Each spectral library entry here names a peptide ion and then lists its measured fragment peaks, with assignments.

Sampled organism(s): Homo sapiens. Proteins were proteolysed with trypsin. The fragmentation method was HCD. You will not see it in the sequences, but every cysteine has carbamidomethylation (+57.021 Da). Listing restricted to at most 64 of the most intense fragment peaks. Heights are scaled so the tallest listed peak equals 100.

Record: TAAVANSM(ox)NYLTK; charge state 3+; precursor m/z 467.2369
110.072;6%,120.081;6%,129.103;25% y1-H2O,130.087;19% y1-NH3,136.076;20% imm(Y),
143.082;5% int AA,143.119;48% int AV-CO,145.098;100% a2,147.114;31% y1,171.114;33% int AV,
173.093;67% b2,175.120;11%,183.150;18%,186.089;6% int AN,197.129;8%,
211.145;6%,218.151;23%,226.120;6% b3-H2O,230.152;8% y2-H2O,242.151;16% int AAV,
244.130;36% b3,248.162;42% y2,250.119;7% int NY-CO,278.115;8% int NY,299.154;5%,
315.204;10% a4,343.199;12% b4,361.245;24% y3,391.200;7% int NYL,396.231;6%,
404.713;6%,414.236;6% b5,423.186;8%,427.708;6% y7-H2O^2,428.864;9%,
484.730;6% y8-H2O^2,485.229;7%,505.239;16%,514.275;6%,518.270;6%,
520.255;7% y9-H2O^2,520.747;10% y9-NH3^2,524.312;17% y4,534.219;10%,547.257;6%,
561.779;5%,562.273;8%,584.951;13%,594.261;6%,613.338;12%,
621.335;6%,638.354;42% y5,642.791;9%,721.392;6% y6-CH4SO,744.379;8%,
785.390;9% y6,808.426;9% y7-CH4SO,872.419;10% y7,969.446;6% y8-NH3,976.481;12%,
986.462;7% y8,993.500;9% y9-CH4SO,1040.472;13% y9-NH3,1057.499;9% y9
Estimated confidence: 0.99

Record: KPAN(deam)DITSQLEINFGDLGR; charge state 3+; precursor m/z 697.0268
101.072;13% imm(Q),102.055;12% imm(E),110.072;7%,120.081;87% imm(F),129.102;26%,
136.076;11%,137.116;10%,148.563;7%,155.127;10%,173.128;10%,
175.119;7% y1,185.165;49%,201.124;29% int DI-CO,213.161;14%,216.099;12% int SQ,
219.150;55%,225.124;9% int LE-H2O,228.133;11% int IN,229.118;12% int DI,232.140;10% y2,
243.134;12% int LE,247.145;31%,266.462;7%,277.118;9%,298.140;7%,
345.225;74% y3,371.191;9% b7^2,412.222;12% b4,425.238;7%,462.011;7%,
469.728;8% b9-H2O^2,517.274;80% y5,527.245;8% b5,528.256;8%,593.949;7%,
640.340;20% b6,664.344;58% y6,723.366;8% b7-H2O,726.375;10%,741.386;28% b7,
742.371;10%,761.360;11% y7-NH3,778.387;100% y7,780.376;10%,789.353;9%,
828.398;12% b8,859.453;9%,874.446;9% y8-NH3,891.467;82% y8,922.472;8%,
931.452;11%,940.461;13%,956.470;71% b9,1003.507;10%,1016.727;9%,
1020.511;51% y9,1133.592;9% y10,1134.588;10% y10 13C,1198.586;33% b11,1201.573;11%,
1255.842;8%,1272.444;9%,1314.631;8%,1726.635;8%
Estimated confidence: 0.99